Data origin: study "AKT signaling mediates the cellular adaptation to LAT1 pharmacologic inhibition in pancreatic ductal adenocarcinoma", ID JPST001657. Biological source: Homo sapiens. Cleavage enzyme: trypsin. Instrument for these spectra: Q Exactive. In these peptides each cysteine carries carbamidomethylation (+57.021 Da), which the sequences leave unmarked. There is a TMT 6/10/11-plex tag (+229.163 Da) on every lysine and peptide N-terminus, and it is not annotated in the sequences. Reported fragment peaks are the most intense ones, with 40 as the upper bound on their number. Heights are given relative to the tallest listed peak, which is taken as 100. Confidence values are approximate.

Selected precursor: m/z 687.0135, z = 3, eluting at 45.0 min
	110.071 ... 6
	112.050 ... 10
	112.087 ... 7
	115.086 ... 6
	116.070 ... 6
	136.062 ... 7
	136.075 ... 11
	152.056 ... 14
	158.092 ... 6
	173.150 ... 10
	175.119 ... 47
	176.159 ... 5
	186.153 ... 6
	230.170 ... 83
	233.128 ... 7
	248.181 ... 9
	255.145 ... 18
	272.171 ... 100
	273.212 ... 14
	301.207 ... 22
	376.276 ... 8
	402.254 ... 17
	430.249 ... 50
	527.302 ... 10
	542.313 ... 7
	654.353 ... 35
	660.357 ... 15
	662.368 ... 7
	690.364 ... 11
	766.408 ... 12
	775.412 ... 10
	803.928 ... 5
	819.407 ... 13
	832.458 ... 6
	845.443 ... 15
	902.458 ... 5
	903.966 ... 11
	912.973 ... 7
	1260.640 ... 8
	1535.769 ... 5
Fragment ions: y1 +R at 175.119, y2 +P at 272.171, b1 +A at 301.207, b2 +E at 430.249, b3 +P at 527.302, b4 +Y at 690.364, b5 +E at 819.407, b10 2+ at 775.412, b11 2+ +G at 803.928, y1-NH3 at 158.092, y2-NH3 at 255.145, b10-H2O 2+ at 766.408, b12-H3PO4 2+ at 845.443, a1 at 273.212, a2 at 402.254, a4 at 662.368, precursor-H3PO4 3+ at 654.353, Imm-R-NH3 at 112.087, Imm-Y at 136.075, intact tag at 230.170
Potential peptides: {"AEPYETSQGKGT(+79.97)PR": "98%"}
PTMs: phosphorylation on T12
Formula: C80[13C]8H142N21[15N]2O31P
Explained intensity: 76%
Bond coverage: 9 of 13
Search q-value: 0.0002
From protein: Serine/threonine-protein kinase tousled-like 2 (TLK2, Q86UE8)
Protein's organism: Homo sapiens
Residues whose order the peaks leave open: T6-K10